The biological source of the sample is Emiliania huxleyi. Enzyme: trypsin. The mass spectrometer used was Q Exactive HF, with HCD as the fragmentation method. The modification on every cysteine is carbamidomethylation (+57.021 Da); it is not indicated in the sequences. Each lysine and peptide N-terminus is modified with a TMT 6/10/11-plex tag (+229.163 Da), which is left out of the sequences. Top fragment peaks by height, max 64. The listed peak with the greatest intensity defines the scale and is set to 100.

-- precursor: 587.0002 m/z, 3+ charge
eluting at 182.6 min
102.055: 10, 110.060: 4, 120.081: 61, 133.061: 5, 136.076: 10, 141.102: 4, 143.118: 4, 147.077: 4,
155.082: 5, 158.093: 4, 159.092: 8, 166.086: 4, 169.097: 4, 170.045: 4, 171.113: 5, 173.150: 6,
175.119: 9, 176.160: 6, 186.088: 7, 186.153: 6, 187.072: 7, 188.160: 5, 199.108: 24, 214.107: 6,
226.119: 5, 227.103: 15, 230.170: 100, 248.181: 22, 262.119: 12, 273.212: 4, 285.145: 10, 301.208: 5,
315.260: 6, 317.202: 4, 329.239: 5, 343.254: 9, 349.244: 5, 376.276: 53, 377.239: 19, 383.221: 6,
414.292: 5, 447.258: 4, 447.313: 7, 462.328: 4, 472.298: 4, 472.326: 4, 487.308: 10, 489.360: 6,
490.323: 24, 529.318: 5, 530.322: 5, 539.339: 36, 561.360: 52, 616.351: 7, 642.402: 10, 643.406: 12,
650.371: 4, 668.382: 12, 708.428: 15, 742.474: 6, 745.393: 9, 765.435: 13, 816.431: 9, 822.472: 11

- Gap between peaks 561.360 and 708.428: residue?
  It works out to 147.068, which fits phenylalanine (F) (residue mass 147.068).

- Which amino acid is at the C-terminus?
  That is lysine (K).

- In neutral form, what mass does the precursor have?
  1757.979 Da, where the mass equals 3 times (m/z − 1.00728).

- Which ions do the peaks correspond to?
    376.276 y1
  539.339 y2
  668.382 y3
  765.435 y4
  383.221 y4^2
  377.239 b1
  490.323 b2
  561.360 b3
  708.428 b4
  822.472 b5
  650.371 y3-H2O
  349.244 a1
  462.328 a2
  158.093 internal NA-CO
  171.113 internal TP-CO
  186.088 internal NA
  199.108 internal TP
  227.103 internal PE
  262.119 internal FN
  102.055 imm. E
  120.081 imm. F
  136.076 imm. Y
  230.170 tag ion

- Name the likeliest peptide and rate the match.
  FLAFNATPEYK, probability 0.99

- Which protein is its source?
  Uncharacterized protein (EHUX00137_LOCUS17949, A0A7S3WDG4), residues 216 to 226; it is shared, with other genes numbering 2.

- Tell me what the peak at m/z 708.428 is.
  m/z 708.428 = b4; the first 4 residues (FLAF), charge 1+.

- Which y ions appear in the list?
  y1, y2, y3 and y4.